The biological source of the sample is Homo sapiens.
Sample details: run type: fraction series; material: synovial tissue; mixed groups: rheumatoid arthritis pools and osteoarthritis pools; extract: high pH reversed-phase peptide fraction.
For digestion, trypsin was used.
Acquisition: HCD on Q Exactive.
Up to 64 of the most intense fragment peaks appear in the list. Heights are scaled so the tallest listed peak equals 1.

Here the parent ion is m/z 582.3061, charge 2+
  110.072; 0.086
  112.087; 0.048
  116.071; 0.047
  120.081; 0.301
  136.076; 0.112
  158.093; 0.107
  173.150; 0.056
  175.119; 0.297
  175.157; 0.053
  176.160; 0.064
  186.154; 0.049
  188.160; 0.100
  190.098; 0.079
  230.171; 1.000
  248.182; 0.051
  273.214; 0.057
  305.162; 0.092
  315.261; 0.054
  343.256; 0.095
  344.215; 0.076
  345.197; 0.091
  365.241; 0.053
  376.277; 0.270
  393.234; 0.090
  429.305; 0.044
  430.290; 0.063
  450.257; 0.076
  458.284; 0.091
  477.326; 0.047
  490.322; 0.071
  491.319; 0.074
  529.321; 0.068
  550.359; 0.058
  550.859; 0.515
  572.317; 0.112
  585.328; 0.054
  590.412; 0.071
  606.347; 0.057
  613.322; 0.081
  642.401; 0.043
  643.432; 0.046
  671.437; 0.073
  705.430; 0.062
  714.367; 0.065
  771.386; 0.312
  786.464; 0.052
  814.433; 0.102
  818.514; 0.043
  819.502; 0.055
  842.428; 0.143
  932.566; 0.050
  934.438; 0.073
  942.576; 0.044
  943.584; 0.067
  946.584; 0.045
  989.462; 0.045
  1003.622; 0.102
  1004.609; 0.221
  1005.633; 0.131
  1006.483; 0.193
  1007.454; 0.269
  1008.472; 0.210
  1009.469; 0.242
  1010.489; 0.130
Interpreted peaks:
mz,ion
175.119,y1 +R
393.234,b1 +(tmt)-Y
450.257,b2 +G
613.322,b3 +Y
714.367,b4 +T
771.386,b5 +G
842.428,b6 +A
158.093,y1-NH3
305.162,y2-NH3
365.241,a1
585.328,a3
814.433,a6
112.087,imm R-NH3
120.081,imm F
136.076,imm Y
230.171,cleaved tag
Candidate peptides: {"(tmt)-YGYTGAFR": 0.99}
Molecular formula: C52[13C]4H79N12[15N]O14
Theoretical neutral mass: 1162.5974 Da
Matched intensity: 38%
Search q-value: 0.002
Measured neutral mass: 1162.598 Da
Peptide ends: one end was not made by the enzyme
Stretches of unproven order: none